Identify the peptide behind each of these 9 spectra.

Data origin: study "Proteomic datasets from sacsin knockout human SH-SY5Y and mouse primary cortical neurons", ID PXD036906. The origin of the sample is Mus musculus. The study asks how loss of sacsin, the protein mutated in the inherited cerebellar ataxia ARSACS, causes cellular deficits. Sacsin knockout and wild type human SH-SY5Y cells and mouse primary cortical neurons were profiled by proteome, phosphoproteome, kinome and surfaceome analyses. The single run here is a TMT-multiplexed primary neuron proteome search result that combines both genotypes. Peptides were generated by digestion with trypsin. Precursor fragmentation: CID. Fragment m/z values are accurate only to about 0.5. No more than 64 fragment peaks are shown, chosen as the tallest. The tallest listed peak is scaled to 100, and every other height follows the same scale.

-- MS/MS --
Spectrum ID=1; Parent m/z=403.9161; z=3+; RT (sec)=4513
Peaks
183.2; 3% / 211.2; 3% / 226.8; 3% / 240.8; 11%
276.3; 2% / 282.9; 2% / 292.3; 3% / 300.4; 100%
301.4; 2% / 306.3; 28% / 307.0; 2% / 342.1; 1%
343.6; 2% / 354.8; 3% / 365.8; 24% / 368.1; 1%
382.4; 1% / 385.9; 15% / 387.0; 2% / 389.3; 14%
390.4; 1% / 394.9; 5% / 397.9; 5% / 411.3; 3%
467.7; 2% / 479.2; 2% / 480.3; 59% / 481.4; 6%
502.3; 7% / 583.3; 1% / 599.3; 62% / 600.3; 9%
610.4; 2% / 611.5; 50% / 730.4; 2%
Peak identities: 389.3: y3 +LTR; 502.3: y4 +L; 599.3: y5 +P; 300.4: y5^2; 365.8: y6^2 +M; 480.3: b2 +[TMT6plex]-LH; 240.8: b2^2; 611.5: b3 +M; 306.3: b3^2; 354.8: b4^2 +P; 411.3: b5^2 +L; 390.4: y3 iso1; 481.4: b2 iso1; 600.3: y5 iso1
Interpretation: [TMT6plex]-LHMPLLTR (0.99)

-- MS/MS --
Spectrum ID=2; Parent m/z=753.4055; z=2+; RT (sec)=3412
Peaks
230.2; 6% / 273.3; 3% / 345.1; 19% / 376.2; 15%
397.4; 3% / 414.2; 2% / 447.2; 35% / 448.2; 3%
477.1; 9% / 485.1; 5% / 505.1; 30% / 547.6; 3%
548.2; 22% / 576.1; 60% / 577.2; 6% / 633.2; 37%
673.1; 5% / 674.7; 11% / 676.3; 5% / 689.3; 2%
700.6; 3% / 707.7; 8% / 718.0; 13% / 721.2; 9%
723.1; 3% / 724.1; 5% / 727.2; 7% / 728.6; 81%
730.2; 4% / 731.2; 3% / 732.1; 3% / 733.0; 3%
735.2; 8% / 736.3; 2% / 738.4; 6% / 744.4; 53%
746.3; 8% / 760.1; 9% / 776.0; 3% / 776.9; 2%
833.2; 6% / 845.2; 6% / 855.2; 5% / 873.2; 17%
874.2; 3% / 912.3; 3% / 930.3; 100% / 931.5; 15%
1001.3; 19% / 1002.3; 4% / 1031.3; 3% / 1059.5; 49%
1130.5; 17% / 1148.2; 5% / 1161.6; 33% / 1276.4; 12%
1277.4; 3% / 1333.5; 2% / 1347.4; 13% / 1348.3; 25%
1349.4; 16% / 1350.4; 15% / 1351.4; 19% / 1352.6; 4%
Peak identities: 376.2: y1 +K[TMT6plex]; 447.2: y2 +A; 633.2: y4 +GE; 746.3: y5 +L; 833.2: y6 +S; 1001.3: y8 +AP; 1161.6: y9 +C[Carbamidomethyl]; 345.1: b1 +[TMT6plex]-D; 505.1: b2 +C[Carbamidomethyl]; 673.1: b4 +AP; 760.1: b5 +S; 873.2: b6 +L; 1059.5: b8 +GE; 1130.5: b9 +A; 855.2: b6-18; 477.1: a2; 548.2: a3; 576.1: b3 or y3; 930.3: y7 or b7; 744.4: precursor-18^2; 448.2: y2 iso1; 874.2: b6 iso1; 1002.3: y8 iso1
Interpretation: [TMT6plex]-DC[Carbamidomethyl]APSLGEAK[TMT6plex] (0.99)

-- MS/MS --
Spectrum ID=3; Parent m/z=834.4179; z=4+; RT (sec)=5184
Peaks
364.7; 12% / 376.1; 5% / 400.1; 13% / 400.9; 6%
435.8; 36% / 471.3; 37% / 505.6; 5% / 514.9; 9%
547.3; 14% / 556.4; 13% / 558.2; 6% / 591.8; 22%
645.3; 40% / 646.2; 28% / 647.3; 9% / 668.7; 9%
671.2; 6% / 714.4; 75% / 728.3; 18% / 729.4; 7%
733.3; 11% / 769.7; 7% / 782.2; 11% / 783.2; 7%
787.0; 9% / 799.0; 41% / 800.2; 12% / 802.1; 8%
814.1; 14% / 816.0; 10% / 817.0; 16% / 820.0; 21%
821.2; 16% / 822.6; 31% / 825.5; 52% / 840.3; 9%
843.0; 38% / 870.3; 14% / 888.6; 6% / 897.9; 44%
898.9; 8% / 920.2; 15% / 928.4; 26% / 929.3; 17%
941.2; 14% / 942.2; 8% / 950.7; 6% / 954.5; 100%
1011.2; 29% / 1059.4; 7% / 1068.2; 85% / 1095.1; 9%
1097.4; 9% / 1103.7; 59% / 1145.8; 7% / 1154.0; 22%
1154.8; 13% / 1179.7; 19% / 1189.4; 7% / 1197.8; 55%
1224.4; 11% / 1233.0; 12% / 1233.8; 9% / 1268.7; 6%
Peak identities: 897.9: y15^2; 954.5: y16^2 +L; 1011.2: y17^2 +L; 1068.2: y18^2 +N; 1103.7: y19^2 +A; 1154.0: y20^2 +T; 769.7: y20^3; 1197.8: y21^2 +S; 799.0: y21^3; 1233.0: y22^2 +A; 822.6: y22^3; 1268.7: y23^2 +A; 471.3: b2 +[TMT6plex]-LQ; 558.2: b3 +S; 728.3: b5 +LG; 435.8: b7^2 +AA; 714.4: b13^2; 1097.4: b20^2; 840.3: y14^2 or y23-18^3; 729.4: b5 iso1
Interpretation: [TMT6plex]-LQSLGAAASTANLLDDVEGHAYEEDFRGR (0.99)

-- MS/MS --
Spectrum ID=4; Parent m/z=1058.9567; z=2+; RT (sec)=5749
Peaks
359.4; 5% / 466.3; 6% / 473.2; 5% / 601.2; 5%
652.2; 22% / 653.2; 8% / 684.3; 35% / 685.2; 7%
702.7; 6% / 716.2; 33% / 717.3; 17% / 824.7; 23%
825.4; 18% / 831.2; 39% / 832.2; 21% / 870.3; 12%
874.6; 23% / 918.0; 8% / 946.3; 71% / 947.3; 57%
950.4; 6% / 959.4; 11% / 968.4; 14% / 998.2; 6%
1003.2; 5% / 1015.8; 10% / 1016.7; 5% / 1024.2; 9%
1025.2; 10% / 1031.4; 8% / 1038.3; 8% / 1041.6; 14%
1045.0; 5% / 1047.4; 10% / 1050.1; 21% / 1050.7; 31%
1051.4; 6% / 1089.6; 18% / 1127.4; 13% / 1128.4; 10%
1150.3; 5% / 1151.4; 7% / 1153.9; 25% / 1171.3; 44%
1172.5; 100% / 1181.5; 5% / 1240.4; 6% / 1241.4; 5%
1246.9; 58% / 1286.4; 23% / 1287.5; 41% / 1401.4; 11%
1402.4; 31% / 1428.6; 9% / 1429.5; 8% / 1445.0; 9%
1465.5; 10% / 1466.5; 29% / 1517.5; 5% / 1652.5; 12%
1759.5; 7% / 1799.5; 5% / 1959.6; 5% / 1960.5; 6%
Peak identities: 466.3: y4; 652.2: y6 +GE; 1171.3: y10; 1286.4: y11 +D; 1401.4: y12 +D; 473.2: b2 +[TMT6plex]-EN; 601.2: b3 +Q; 716.2: b4 +D; 831.2: b5 +D; 946.3: b6 +D; 1003.2: b7 +G; 1150.3: b8 +F; 1465.5: b10 +WE; 950.4: y8-17; 1050.1: precursor-18^2; 1050.7: precursor-17^2; 653.2: y6 iso1; 717.3: b4 iso1; 832.2: b5 iso1
Interpretation: [TMT6plex]-ENQDDDGFWEGEFSGR (0.99)

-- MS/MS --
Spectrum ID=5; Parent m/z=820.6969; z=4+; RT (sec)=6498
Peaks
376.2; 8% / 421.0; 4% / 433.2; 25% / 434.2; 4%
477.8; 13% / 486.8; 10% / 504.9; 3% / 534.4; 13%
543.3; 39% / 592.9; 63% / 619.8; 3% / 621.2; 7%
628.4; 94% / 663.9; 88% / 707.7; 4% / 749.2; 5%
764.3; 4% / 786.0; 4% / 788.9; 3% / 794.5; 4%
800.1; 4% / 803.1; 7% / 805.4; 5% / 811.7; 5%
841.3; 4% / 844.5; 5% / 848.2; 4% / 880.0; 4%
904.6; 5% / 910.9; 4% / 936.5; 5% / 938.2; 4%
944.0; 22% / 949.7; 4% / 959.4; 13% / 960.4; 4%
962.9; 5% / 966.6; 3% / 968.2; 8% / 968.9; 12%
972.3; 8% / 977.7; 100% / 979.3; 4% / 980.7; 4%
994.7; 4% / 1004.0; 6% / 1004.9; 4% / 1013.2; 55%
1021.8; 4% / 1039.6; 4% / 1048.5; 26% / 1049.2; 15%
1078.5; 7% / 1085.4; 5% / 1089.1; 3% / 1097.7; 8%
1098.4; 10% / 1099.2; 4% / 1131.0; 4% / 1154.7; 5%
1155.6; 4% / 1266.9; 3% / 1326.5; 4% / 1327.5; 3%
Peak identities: 376.2: y1 +K[TMT6plex]; 433.2: y2 +G; 534.4: y3 +T; 621.2: y4 +S; 977.7: y17^2; 1013.2: y18^2 +A; 1048.5: y19^2 +A; 1098.4: y20^2 +V; 1154.7: y21^2 +L; 972.3: b8; 486.8: b8^2; 1085.4: b9 +L; 543.3: b9^2; 592.9: b10^2 +V; 628.4: b11^2 +A; 663.9: b12^2 +A; 786.0: b14^2 +PF; 880.0: b16^2 +GM; 936.5: b17^2 +L; 968.9: y17-18^2 or y17-17^2; 434.2: y2 iso1
Interpretation: [TMT6plex]-NAGENGSLLVAAPFGMLSTISTAVQSTGK[TMT6plex] (0.90)

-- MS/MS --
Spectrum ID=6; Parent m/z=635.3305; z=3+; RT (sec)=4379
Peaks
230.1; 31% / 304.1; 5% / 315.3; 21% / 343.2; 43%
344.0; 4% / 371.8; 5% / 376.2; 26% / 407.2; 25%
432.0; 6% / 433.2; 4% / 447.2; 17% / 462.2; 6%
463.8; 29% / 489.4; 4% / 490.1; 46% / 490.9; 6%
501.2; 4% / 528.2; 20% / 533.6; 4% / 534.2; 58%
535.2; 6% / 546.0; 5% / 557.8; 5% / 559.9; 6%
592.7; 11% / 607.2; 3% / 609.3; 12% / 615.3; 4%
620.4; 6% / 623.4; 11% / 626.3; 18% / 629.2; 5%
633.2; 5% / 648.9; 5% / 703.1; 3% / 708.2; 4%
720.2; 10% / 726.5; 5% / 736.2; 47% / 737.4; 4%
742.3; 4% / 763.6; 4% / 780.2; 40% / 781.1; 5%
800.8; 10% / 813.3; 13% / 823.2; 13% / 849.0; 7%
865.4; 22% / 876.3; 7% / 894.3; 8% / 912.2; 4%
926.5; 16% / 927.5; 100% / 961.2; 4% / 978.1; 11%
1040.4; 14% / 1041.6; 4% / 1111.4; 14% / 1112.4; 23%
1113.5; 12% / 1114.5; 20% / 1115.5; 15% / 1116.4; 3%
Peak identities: 304.1: y2 +ER; 720.2: y5 +C[Carbamidomethyl]QQ; 490.1: y7^2 +EE; 501.2: b3 +[TMT6plex]-ASL; 742.3: b5 +LQ; 813.3: b6 +A; 926.5: b7 +I; 463.8: b7^2; 528.2: b8^2 +E; 592.7: b9^2 +E; 800.8: b12^2 +C[Carbamidomethyl]QQ; 865.4: b13^2 +E
Interpretation: [TMT6plex]-ASLLQAIEEC[Carbamidomethyl]QQER (0.90)

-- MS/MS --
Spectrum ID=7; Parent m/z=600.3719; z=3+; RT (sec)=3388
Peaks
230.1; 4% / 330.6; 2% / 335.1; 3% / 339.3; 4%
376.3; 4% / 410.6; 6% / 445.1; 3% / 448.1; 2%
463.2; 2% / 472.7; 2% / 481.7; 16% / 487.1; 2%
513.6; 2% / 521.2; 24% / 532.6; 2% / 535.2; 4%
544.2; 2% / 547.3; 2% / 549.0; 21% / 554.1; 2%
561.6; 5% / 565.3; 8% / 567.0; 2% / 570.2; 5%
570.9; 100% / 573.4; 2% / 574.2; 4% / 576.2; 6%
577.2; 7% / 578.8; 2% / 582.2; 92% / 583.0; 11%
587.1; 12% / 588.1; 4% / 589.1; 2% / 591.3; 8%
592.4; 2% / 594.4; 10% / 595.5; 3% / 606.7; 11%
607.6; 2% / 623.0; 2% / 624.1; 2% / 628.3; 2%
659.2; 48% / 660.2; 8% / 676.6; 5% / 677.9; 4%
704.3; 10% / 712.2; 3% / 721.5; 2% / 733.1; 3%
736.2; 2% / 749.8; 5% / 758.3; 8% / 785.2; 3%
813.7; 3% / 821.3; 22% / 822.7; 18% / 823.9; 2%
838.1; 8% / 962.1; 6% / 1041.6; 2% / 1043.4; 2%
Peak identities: 376.3: y1 +K[TMT6plex]; 587.1: y3 +PN; 1041.6: y5 +PK[TMT6plex]; 521.2: y5^2; 570.9: y6^2 +V; 628.3: y7^2 +D; 677.9: y8^2 +V; 721.5: y9^2 +S; 749.8: y10^2 +G; 445.1: b3 +[TMT6plex]-AGS; 544.2: b4 +V; 659.2: b5 +D; 758.3: b6 +V; 606.7: b8^2 +PK[TMT6plex]; 594.4: precursor-18^3; 588.1: y3 iso1; 660.2: b5 iso1
Interpretation: [TMT6plex]-AGSVDVPK[TMT6plex]PNK[TMT6plex] (0.99)

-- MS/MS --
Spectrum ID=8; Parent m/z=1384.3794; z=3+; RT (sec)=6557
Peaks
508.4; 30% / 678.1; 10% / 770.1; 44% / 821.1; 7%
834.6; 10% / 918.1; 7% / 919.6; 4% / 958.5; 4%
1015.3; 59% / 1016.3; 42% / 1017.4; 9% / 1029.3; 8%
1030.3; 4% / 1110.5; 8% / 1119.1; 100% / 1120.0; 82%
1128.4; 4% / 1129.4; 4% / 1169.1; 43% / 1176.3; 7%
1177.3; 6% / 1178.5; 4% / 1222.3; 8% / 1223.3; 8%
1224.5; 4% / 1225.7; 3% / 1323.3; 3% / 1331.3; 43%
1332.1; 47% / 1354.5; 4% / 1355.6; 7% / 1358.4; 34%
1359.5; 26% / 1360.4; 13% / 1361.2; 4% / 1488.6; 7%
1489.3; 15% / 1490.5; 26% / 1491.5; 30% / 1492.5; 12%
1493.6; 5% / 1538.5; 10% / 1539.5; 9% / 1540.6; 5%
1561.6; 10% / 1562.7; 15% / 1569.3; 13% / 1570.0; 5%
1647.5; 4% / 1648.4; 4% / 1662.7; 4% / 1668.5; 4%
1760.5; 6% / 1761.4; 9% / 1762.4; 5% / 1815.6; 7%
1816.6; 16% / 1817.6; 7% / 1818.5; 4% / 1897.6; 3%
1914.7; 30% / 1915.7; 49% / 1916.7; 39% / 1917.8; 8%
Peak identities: 821.1: y6; 918.1: y7 +P; 1015.3: y8 +P; 508.4: y8^2; 1354.5: y11 +PEL; 678.1: y11^2; 1538.5: y13 +PS; 770.1: y13^2; 834.6: y14^2 +E; 1119.1: y19^2; 1331.3: y23^2; 1561.6: y27^2; 1029.3: b7; 1176.3: b8 +F; 1490.5: b11 +SLN; 1815.6: b14 +PDL; 1914.7: b15 +V; 1355.6: b22^2; 1358.4: b10-18; 1897.6: b15-17; 1110.5: y9-18 or y19-17^2; 1016.3: y8 iso1; 1030.3: b7 iso1; 1177.3: b8 iso1; 1359.5: b10-18 iso1; 1539.5: y13 iso1
Interpretation: [TMT6plex]-EIDLESIFSLNPDLVPDEDIEPSPELPPPSSSSK[TMT6plex] (0.90)

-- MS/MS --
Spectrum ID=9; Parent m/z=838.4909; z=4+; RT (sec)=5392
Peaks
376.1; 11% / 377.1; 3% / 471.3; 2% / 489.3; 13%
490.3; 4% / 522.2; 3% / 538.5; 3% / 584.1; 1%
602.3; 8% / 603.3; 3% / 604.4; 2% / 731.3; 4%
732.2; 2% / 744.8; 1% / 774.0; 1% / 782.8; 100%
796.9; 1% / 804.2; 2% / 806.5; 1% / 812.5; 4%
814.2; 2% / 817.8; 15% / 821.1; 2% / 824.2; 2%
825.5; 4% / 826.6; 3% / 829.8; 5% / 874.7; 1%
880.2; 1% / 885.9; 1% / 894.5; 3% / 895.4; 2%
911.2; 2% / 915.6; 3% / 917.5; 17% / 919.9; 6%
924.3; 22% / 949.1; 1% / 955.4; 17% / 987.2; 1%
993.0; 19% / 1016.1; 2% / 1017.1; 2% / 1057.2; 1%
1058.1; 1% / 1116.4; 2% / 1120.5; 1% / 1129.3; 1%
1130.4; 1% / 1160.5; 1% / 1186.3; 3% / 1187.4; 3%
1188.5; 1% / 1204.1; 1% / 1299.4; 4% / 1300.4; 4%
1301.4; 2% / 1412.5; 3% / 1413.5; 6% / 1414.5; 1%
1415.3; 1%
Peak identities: 376.1: y1 +K[TMT6plex]; 489.3: y2 +L; 602.3: y3 +I; 731.3: y4 +E; 894.5: y15^2; 782.8: b11^2; 924.3: b14^2 +PSV; 1016.1: b16^2 +PS; 1116.4: b18^2 +SL; 917.5: b7-18; 377.1: y1 iso1; 490.3: y2 iso1; 603.3: y3 iso1; 732.2: y4 iso1
Interpretation: [TMT6plex]-SSLFLASSALK[TMT6plex]PSVPSSLSSSQEILK[TMT6plex] (0.90)